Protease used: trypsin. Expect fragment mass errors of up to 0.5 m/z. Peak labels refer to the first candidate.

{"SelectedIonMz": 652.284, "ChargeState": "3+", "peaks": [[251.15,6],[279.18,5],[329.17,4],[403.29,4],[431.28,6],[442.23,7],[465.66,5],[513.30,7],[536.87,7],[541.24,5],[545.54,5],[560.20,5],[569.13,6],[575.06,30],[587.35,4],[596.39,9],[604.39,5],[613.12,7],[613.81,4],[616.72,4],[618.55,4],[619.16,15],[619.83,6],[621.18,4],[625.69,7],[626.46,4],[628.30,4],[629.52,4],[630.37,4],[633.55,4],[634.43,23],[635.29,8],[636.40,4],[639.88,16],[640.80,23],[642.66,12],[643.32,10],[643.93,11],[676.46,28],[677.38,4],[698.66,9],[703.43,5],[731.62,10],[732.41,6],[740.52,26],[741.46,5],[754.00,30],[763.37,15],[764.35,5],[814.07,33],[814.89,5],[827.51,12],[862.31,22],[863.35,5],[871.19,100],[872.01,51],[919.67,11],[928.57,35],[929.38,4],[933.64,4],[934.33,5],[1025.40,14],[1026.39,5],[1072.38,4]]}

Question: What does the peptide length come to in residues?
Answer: A total of 16 residues.

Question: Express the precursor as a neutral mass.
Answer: That works out to 1953.830 Da: (m/z − 1.00728) × 3.

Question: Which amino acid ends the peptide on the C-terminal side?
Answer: That is arginine (R).

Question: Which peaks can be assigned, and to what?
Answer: y10++ 596.39 | y11++ 676.46 | y12++ 740.52 | y13++ 814.07 | y14++ 871.19 | y15++ 928.57 | b3 329.17 | b5 604.39 | b8 1025.40 | b8++ 513.30 | y15-H2O++ 919.67 | b8 isotope 1026.39

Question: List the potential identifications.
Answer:
  VNDFQC(cam)TC(cam)PEGWTGKR	90%

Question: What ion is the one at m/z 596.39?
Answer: Ion: y10++. m/z: 596.39. Corresponds to the last 10 residues (TCPEGWTGKR), charge 2+.